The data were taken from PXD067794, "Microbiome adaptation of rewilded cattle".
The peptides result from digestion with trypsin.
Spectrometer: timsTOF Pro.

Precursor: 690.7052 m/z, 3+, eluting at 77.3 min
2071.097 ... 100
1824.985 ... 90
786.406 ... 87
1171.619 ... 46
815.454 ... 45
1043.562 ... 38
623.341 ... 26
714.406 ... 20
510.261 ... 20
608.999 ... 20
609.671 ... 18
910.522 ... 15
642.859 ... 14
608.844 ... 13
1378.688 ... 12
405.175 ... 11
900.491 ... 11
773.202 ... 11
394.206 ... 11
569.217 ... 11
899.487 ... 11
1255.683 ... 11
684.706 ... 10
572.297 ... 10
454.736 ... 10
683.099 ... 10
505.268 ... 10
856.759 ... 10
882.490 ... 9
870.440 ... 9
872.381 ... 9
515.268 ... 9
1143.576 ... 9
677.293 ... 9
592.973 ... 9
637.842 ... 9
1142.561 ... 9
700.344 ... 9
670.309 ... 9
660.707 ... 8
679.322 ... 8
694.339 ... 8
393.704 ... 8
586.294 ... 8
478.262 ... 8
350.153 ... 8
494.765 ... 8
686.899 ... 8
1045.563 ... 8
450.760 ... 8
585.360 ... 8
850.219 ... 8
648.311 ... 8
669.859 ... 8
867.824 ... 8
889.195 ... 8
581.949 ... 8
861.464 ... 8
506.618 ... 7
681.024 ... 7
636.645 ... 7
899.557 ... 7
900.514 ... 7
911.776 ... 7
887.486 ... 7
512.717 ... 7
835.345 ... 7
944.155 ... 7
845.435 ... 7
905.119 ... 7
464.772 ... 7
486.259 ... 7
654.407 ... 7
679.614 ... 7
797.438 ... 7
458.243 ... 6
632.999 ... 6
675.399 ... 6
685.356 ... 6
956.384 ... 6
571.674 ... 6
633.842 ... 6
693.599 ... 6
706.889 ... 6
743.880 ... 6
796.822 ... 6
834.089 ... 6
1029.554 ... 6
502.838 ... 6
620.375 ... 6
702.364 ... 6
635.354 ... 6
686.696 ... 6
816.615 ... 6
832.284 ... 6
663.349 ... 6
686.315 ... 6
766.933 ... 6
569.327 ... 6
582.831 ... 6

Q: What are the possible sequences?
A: TEKLLETIDQLYLEYAK [confident]

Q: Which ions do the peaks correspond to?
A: 393.70 = y6^2, 464.77 = b8^2, 505.27 = y8-18^2, 510.26 = y4, 585.36 = b5, 623.34 = y5, 633.84 = b11-18^2, 642.86 = b11^2, 669.86 = y11-18^2, 684.71 = precursor-18^3, 714.41 = b6, 786.41 = y6, 797.44 = b7-18, 815.45 = b7, 899.49 = y7, 900.49 = y7+i, 910.52 = b8-18, 1043.56 = b9, 1142.56 = y9, 1171.62 = b10

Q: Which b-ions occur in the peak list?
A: b5, b6, b7, b8, b9, b10 and b11.

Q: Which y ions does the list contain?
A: y4, y5, y6, y7 and y9.

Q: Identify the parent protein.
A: Alpha-actinin-1 (ACTN1, Q3B7N2), residues 500 to 516.